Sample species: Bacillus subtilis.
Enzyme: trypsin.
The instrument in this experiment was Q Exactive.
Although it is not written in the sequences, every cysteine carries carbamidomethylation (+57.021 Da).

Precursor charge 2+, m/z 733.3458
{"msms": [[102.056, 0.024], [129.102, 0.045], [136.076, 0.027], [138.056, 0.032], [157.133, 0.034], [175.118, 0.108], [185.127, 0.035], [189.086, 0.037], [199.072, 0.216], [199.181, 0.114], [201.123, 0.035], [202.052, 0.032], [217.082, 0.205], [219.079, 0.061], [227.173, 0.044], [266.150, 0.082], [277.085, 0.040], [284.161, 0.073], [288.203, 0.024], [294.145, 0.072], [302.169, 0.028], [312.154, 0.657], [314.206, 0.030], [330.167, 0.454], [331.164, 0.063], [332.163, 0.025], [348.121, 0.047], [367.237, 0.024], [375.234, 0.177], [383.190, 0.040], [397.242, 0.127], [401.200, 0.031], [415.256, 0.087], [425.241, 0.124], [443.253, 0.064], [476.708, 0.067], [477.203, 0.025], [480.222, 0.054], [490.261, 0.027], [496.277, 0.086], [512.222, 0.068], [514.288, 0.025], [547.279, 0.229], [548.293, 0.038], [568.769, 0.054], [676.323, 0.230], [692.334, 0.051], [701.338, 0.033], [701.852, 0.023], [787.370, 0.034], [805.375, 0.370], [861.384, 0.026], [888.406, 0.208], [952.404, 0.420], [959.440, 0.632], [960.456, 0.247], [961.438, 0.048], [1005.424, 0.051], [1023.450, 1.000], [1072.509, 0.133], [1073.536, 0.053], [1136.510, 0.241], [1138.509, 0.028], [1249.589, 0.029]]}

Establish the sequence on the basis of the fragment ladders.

The 2+ precursor at m/z 733.3458 corresponds to a neutral mass of 1464.677 Da.

For the y series, read from the C-terminus and start from water plus a proton (19.018):
y1 175.118: +156.100 = R
y2 288.203: +113.085 = L/I
y3 375.234: +87.031 = S
y4 490.261: +115.027 = D
y5 547.279: +57.018 = G
y6 676.323: +129.044 = E
y7 805.375: +129.052 = E
y8 952.404: +147.029 = M(+15.99)
y9 1023.450: +71.046 = A
Delta mass, final y ion to intact peptide (MH+): 442.23 = a gap, not read here

b-ion ladder, read starting at the N-terminus, from a single proton (1.007):
b2 217.082: +216.075 = maybe D + T, or E + S; order not shown
b3 330.167: +113.085 = L/I
b4 443.253: +113.086 = L/I
b5 514.288: +71.035 = A

Reading, N- to C-terminus: <216.075>LLAM[Oxidation]EEGDSLR (unresolved stretches are given as masses). L stands for leucine or isoleucine, which have the same mass.

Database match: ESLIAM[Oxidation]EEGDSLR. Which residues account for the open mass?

216.075 = ES (calculated 216.075)
Whole peptide: calculated 1464.677 Da, measured 1464.677.

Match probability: 0.99
Explained peaks: 175.118 [y1], 288.203 [y2], 375.234 [y3], 490.261 [y4], 547.279 [y5], 676.323 [y6], 805.375 [y7], 952.404 [y8], 476.708 [y8^2], 1023.450 [y9], 512.222 [y9^2], 1136.510 [y10], 568.769 [y10^2], 1249.589 [y11], 217.082 [b2], 330.167 [b3], 443.253 [b4], 514.288 [b5], 787.370 [y7-H2O], 888.406 [y8-CH4SO], 959.440 [y9-CH4SO], 1005.424 [y9-H2O], 480.222 [y9-CH4SO^2], 199.072 [b2-H2O], 312.154 [b3-H2O], 425.241 [b4-H2O], 496.277 [b5-H2O], 102.056 [a1], 189.086 [a2], 302.169 [a3], 415.256 [a4], 157.133 [internal IA-CO], 185.127 [internal IA], 199.181 [internal LI-CO], 201.123 [internal SL], 219.079 [internal AM[Oxidation]], 227.173 [internal LI], 277.085 [internal M[Oxidation]E], 314.206 [internal SLI], 332.163 [internal IAM[Oxidation]], 348.121 [internal AM[Oxidation]E]